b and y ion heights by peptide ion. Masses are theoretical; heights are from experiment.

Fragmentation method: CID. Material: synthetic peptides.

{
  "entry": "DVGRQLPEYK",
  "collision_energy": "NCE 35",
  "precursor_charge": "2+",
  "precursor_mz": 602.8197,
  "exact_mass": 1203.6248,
  "mz_values": [215.103,272.124,310.176,325.181,383.714,428.225,439.219,495.772,529.767,536.271,545.306,556.284,649.356,669.368,766.421,777.414,895.463,933.515,990.537,1058.526],
  "intensity_values": [6,3,497,3,1,36,22,76,15,426,1000,50,40,581,16,18,946,1,34,236],
  "ion": ["b2","b3","y2","y5(2+)","b7(2+)","b4","y3","y8(2+)","b9(2+)","y4","y9(2+)","b5","y5","b6","b7","y6","b8","y7","y8","b9"]
}

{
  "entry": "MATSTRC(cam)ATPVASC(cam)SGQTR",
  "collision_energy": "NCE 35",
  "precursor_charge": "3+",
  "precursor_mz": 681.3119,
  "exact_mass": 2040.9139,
  "mz_values": [203.085,231.127,276.167,304.133,354.658,391.165,398.174,404.225,433.693,440.194,461.247,483.227,490.718,492.212,531.753,539.244,548.279,582.277,588.779,624.297,648.313,667.813,697.811,708.309,747.829,775.862,791.345,795.341,808.344,826.386,866.378,869.902,879.381,883.885,920.425,934.408,955.944,965.447,980.429,1062.500,1077.482,1163.547,1176.550,1234.584,1247.587,1334.619],
  "intensity_values": [8,8,109,20,156,26,40,84,83,67,153,59,265,40,1000,37,431,208,518,619,153,422,13,370,282,34,144,505,32,62,447,51,74,239,158,132,48,116,519,327,6,18,49,20,29,13],
  "ion": ["b2","y4(2+)","y2","b3","y6(2+)","b4","y7(2+)","y3","y8(2+)","b8(2+)","y4","y9(2+)","b9(2+)","b5","y10(2+)","b10(2+)","y5","y11(2+)","b11(2+)","b12(2+)","b6","b13(2+)","y13(2+)","y6","b14(2+)","y14(2+)","b15(2+)","y7","b7","y15(2+)","y8","y16(2+)","b8","b17(2+)","y17(2+)","b18(2+)","y18(2+)","y9","b9","y10","b10","y11","b11","y12","b12","b13"]
}

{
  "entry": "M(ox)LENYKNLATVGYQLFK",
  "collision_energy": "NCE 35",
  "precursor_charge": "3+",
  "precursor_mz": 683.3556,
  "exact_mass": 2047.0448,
  "mz_values": [204.136,261.127,294.181,349.697,390.169,398.189,407.265,427.742,455.210,478.266,504.212,511.752,513.785,535.324,547.271,597.795,627.348,647.329,667.276,675.840,691.396,698.387,755.409,757.371,772.927,795.371,821.401,829.949,854.477,877.943,894.470,909.413,951.012,951.477,955.525,1022.498,1026.562,1093.535,1139.646,1194.582,1293.651],
  "intensity_values": [2,26,53,4,51,15,54,84,22,75,28,110,23,62,190,231,68,244,268,45,30,194,1000,67,20,77,102,20,226,213,77,38,21,131,366,48,100,142,12,31,15],
  "ion": ["y3(2+)","b2","y2","y5(2+)","b3","b6(2+)","y3","y7(2+)","b7(2+)","y8(2+)","b4","b8(2+)","y9(2+)","y4","b9(2+)","b10(2+)","y11(2+)","b11(2+)","b5","b12(2+)","y12(2+)","y5","y6","b13(2+)","y13(2+)","b6","b14(2+)","y14(2+)","y7","b15(2+)","y15(2+)","b7","y16(2+)","b16(2+)","y8","b8","y9","b9","y10","b10","b11"]
}

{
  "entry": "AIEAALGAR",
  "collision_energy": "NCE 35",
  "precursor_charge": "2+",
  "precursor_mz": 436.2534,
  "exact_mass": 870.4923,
  "mz_values": [175.119,185.128,244.153,246.156,303.178,314.171,344.193,385.208,400.735,416.262,456.245,487.299,558.336,569.329,626.351,687.378,697.388],
  "intensity_values": [38,376,11,133,986,181,140,204,17,414,354,291,393,807,124,1000,50],
  "ion": ["y1","b2","y5(2+)","y2","y3","b3","y7(2+)","b4","y8(2+)","y4","b5","y5","y6","b6","b7","y7","b8"]
}